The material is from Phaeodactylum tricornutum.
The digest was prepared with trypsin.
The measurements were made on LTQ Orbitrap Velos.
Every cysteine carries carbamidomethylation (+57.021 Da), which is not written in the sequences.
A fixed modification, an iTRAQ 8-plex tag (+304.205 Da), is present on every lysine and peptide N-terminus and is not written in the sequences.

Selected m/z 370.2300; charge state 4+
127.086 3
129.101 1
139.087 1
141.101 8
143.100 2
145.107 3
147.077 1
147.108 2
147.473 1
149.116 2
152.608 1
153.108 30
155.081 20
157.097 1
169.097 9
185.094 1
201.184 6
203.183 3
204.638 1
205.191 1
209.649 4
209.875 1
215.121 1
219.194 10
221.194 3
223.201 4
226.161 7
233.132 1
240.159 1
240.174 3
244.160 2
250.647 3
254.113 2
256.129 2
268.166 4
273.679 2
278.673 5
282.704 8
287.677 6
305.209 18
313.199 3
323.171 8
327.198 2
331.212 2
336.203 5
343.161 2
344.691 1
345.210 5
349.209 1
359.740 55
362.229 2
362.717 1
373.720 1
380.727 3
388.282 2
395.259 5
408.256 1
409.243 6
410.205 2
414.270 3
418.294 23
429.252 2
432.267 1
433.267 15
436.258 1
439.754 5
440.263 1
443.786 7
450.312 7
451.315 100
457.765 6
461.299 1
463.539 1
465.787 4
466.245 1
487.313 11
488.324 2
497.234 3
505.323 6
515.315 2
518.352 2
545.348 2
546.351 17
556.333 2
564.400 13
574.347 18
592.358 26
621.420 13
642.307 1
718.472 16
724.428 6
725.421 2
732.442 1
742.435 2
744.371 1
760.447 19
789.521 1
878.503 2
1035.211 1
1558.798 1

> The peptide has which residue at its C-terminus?
That is lysine (K).

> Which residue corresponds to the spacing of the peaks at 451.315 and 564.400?
The two peaks differ by 113.085; this matches leucine or isoleucine (L/I), residue mass 113.084.

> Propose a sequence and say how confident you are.
LSSPAPGIK [90%]

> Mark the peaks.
[(451.32, "y1"), (226.16, "y1 2+"), (564.40, "y2"), (282.70, "y2 2+"), (621.42, "y3"), (718.47, "y4"), (359.74, "y4 2+"), (395.26, "y5 2+"), (443.79, "y6 2+"), (418.29, "b1"), (505.32, "b2"), (592.36, "b3"), (760.45, "b5"), (487.31, "b2-H2O"), (574.35, "b3-H2O"), (742.44, "b5-H2O"), (127.09, "int(PG-CO)"), (141.10, "int(PA-CO)"), (155.08, "int(PG)"), (169.10, "int(PA)"), (256.13, "int(SPA)"), (268.17, "int(PGI)"), (323.17, "int(PAPG)"), (343.16, "int(SSPA)"), (305.21, "whole tag")]